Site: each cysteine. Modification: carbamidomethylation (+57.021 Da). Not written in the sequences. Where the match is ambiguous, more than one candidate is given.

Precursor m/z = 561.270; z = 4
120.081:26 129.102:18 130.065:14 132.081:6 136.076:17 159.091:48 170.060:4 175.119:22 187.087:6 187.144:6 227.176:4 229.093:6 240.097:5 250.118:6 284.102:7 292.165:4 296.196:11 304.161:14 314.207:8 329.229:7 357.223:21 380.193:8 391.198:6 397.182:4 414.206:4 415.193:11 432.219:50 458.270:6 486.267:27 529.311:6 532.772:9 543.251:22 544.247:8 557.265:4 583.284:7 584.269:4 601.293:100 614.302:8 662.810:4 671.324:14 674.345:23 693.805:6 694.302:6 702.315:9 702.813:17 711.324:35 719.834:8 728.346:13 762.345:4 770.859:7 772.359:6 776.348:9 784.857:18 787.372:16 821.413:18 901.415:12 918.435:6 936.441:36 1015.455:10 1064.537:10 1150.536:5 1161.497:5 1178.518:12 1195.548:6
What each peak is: 175.119: y1 +R | 304.161: y2 +E | 432.219: y3 +Q | 674.345: y5 +LE | 821.413: y6 +F | 936.441: y7 +D | 1064.537: y8 +K | 532.772: y8++ | 614.302: y9++ +Y | 671.324: y10++ +N | 728.346: y11++ +N | 357.223: b3 +RSI | 486.267: b4 +E | 601.293: b5 +D | 787.372: b6 +W | 901.415: b7 +N | 1015.455: b8 +N | 1178.518: b9 +Y | 711.324: b11++ +KD | 784.857: b12++ +F | 414.206: y3-H2O | 415.193: y3-NH3 | 543.251: y4-H2O | 918.435: y7-H2O | 662.810: y10-NH3++ | 719.834: y11-NH3++ | 583.284: b5-H2O | 584.269: b5-NH3 | 1161.497: b9-NH3 | 702.315: b11-H2O++ | 702.813: b11-NH3++ | 776.348: b12-NH3++ | 329.229: a3 | 458.270: a4 | 229.093: NN internal | 292.165: YK internal | 391.198: KDF internal | 120.081: imm F | 136.076: imm Y | 159.091: imm W
First choice: RSIEDWNNYKDFLEQER
Conf.: 99%
Modified residues: none
Elemental formula: C98H144N28O33
Explained intensity: 81%
Backbone bonds with an ion: 13 of 16
Protein: HLA class II histocompatibility antigen, DQ beta 2 chain (HLA-DQB2, P05538)
Residues: 87-103
Measured neutral mass: 2241.051 Da
Residues whose order the peaks leave open: R1-I3, L13-E14

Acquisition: Source organism: Homo sapiens. Method used for fragmentation: HCD.